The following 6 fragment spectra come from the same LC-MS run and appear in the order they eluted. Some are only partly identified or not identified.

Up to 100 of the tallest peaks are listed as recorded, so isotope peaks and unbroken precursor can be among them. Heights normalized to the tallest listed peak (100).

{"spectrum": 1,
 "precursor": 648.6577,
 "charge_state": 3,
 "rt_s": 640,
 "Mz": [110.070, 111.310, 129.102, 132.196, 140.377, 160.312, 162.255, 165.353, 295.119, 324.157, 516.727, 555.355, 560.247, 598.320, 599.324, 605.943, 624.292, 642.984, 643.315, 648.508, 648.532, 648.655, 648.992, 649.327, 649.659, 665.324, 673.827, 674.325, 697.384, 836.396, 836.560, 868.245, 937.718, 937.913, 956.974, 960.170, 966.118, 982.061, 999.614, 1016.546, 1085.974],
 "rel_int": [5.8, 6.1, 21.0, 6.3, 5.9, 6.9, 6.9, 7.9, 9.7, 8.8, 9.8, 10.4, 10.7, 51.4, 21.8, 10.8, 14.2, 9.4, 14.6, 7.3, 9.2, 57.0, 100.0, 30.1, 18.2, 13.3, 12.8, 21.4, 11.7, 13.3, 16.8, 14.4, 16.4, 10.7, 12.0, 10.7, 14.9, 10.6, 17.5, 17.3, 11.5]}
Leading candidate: AAQHHTEEQSKVPPEQK
Match probability: 90%
Matched intensity: 58%
Precursor neutral mass: 1942.951 Da
Identified fragments:
mz,ion
110.070,imm(H)
129.102,y1-H2O
324.157,int. PPE
516.727,b9^2
560.247,b10^2
598.320,y5
599.324,y5+i
624.292,b11^2
642.984,parent-NH3^3
643.315,parent-NH3^3+i
648.655,parent^3
648.992,parent^3+i
649.327,parent^3+2i
649.659,parent^3+3i
673.827,b12^2
697.384,y6

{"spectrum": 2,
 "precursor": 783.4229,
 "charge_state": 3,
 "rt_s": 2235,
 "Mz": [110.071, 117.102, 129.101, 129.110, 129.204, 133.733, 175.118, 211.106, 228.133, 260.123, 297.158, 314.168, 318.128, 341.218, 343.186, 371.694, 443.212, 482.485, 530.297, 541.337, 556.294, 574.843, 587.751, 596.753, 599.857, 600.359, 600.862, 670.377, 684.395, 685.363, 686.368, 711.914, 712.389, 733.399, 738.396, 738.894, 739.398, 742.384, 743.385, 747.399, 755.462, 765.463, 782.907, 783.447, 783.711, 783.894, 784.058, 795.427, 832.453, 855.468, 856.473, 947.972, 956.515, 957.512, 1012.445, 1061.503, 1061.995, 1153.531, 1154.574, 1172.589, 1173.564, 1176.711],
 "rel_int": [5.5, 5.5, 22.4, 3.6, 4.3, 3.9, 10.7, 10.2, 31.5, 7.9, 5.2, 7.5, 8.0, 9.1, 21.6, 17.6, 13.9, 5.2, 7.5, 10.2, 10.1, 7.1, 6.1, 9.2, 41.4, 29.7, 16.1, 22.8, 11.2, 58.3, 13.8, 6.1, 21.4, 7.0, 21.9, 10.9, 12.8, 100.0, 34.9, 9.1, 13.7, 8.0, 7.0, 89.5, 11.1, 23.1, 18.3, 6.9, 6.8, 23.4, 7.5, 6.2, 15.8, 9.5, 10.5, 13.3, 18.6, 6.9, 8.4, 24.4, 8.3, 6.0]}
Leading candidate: VQLLHKEQTVSETLGPGGEAVR
Match probability: 90%
Matched intensity: 48%
Precursor neutral mass: 2347.247 Da
Identified fragments:
mz,ion
110.071,imm(H)
175.118,y1
211.106,b2-NH3
228.133,b2
318.128,int. SET
341.218,b3
343.186,y7^2
371.694,y8^2
530.297,b9-H2O^2
685.363,y7
686.368,y7+i
738.396,b13-H2O^2
738.894,b13-H2O^2+i
739.398,b13-H2O^2+2i
742.384,y8
743.385,y8+i
747.399,b13^2
795.427,b14-NH3^2
832.453,b15^2
855.468,y9
856.473,y9+i
956.515,y10
957.512,y10+i
1154.574,y12-H2O
1172.589,y12

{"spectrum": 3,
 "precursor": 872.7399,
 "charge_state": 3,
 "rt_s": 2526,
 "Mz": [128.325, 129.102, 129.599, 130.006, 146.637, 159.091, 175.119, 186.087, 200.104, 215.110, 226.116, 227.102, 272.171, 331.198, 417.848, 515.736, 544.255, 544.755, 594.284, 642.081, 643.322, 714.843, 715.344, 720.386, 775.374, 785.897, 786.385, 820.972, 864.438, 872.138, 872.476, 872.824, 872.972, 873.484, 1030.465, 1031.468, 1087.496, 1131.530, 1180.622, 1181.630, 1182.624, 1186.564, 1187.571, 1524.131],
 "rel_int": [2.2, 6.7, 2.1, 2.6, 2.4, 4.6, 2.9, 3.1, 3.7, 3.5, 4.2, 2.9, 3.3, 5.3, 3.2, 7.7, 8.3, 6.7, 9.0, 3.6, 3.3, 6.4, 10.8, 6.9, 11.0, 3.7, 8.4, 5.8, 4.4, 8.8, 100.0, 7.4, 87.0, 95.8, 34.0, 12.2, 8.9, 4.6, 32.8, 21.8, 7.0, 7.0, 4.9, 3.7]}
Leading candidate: KAEEATEAQEVVEATPEGAC[+71.0371]TEPR
Match probability: 90%
Precursor neutral mass: 2615.198 Da
Identified fragments:
mz,ion
175.119,y1
272.171,y2
515.736,y9^2
544.255,b10^2
544.755,b10^2+i
643.322,b12^2
1030.465,y9
1031.468,y9+i
1087.496,b10
1131.530,y10
1186.564,b11
1187.571,b11+i

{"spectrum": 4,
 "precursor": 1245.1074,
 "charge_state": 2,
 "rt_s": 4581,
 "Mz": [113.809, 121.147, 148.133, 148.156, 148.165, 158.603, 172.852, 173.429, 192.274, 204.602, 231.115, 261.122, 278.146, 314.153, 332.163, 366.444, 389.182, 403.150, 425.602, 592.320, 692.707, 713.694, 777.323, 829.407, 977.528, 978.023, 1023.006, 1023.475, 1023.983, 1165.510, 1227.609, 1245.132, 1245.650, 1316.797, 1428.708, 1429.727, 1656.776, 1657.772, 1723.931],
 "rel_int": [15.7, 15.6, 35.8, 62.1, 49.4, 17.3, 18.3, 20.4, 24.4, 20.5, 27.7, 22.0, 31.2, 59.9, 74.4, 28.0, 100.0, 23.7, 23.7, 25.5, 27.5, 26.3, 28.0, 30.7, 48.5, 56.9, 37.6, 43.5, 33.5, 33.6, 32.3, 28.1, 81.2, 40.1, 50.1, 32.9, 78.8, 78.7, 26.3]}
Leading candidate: VMTIPYQPMPASSPVIC[+71.0371]AGGQDR
Match probability: 60%
Precursor neutral mass: 2488.200 Da
Identified fragments:
mz,ion
231.115,b2
314.153,b3-H2O
332.163,b3
389.182,int. PYQ
777.323,y7
1656.776,y16
1657.772,y16+i

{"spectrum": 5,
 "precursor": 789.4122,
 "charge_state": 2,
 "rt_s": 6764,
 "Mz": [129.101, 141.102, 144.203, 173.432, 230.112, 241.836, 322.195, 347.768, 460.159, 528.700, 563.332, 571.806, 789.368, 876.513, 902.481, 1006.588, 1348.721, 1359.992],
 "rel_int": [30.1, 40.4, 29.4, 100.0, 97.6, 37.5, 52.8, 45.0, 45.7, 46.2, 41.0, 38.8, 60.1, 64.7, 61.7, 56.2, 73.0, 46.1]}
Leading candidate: TQDDIETVLQLFR
Match probability: 90%
Matched intensity: 33%
Precursor neutral mass: 1576.810 Da
Identified fragments:
mz,ion
230.112,b2
460.159,b4
563.332,y4
876.513,y7
1348.721,y11

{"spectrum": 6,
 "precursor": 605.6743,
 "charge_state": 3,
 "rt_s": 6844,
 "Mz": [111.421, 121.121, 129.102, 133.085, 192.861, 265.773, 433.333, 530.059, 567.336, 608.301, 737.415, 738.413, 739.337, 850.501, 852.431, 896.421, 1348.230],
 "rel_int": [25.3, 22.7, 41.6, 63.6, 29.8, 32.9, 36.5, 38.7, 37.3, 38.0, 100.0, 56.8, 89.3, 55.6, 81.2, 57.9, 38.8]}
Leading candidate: DLEHLMLLIGELYKK
Match probability: 90%
Matched intensity: 55%
Precursor neutral mass: 1814.001 Da
Identified fragments:
mz,ion
129.102,y1-H2O
608.301,b5
737.415,y6
738.413,y6+i
739.337,b6
850.501,y7
852.431,b7

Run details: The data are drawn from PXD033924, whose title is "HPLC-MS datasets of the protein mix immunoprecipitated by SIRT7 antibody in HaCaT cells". The sample is from Homo sapiens. Sample conditions: strain: HaCaT; material: keratinocyte cell lysate; medium: DMEM with 10% fetal bovine serum. The proteins underwent trypsin digestion. Instrument: Orbitrap Fusion, HCD.